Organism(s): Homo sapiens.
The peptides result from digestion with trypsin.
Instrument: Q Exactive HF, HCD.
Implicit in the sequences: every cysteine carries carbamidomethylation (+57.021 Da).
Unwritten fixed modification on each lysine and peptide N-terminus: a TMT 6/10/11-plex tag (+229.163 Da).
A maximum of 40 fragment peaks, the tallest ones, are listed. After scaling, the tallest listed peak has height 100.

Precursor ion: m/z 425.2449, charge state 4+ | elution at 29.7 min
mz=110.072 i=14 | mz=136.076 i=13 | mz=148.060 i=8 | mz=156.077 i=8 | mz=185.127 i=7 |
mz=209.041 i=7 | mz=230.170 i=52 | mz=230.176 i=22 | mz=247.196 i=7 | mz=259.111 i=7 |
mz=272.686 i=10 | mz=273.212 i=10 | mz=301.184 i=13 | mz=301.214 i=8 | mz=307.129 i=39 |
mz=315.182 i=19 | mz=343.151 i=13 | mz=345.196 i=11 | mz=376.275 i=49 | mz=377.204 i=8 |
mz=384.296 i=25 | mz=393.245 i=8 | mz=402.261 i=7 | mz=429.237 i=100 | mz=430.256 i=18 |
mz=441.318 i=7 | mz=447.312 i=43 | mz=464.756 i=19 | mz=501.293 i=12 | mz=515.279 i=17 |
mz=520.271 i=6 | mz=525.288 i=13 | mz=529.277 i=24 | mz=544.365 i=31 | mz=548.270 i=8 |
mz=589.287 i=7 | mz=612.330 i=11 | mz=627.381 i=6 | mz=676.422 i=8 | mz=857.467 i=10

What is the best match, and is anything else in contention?
1) RNEIDAEPPAK [99%]

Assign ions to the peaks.
429.24 = b5^2 | 230.17 = intact tag | 376.28 = y1 | 447.31 = y2 | 544.37 = y3 | 529.28 = b7^2 | 464.76 = b6^2 | 315.18 = b3^2 | 612.33 = b3-17 | 272.69 = y3^2 | 857.47 = b5 | 520.27 = b7-18^2

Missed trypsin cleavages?
The count is 1, after R1.

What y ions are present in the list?
y1, y2 and y3.

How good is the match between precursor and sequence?
The theoretical m/z is 425.2451, which gives an error of -0.5 ppm.

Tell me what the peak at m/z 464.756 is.
m/z 464.756 represents b6^2, namely the first 6 residues (RNEIDA), charge 2+.